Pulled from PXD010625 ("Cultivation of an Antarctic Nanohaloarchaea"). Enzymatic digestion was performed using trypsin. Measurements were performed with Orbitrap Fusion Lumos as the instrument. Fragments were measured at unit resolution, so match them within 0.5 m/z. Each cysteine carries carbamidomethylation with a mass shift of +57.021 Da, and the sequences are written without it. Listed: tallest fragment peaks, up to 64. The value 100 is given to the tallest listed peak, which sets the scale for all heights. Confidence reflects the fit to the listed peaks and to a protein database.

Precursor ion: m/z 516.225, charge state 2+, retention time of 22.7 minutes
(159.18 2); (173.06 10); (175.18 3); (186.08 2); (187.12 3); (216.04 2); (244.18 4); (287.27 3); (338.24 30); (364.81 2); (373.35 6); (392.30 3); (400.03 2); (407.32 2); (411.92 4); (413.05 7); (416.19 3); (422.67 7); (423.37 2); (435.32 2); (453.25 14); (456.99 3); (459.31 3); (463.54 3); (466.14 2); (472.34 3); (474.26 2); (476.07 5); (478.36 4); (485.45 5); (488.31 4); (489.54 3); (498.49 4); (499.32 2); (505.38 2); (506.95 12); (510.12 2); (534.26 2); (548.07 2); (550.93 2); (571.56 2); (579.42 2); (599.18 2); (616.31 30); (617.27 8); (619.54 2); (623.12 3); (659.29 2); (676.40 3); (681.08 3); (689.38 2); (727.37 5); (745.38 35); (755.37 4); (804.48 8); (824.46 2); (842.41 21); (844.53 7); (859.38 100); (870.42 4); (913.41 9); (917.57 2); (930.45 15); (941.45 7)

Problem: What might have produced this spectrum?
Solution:
* TANEYDYR (0.99)

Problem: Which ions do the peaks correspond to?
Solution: b2 at 173.06; y1 at 175.18; b3 at 287.27; y2 at 338.24; b4 at 416.19; y3-18 at 435.32; y3 at 453.25; precursor-18^2 at 506.95; y4 at 616.31; y4 iso1 at 617.27; y5-18 at 727.37; y5 at 745.38; y6-17 at 842.41; y6 at 859.38; y7-17 at 913.41; y7 at 930.45

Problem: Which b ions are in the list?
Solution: b2, b3 and b4.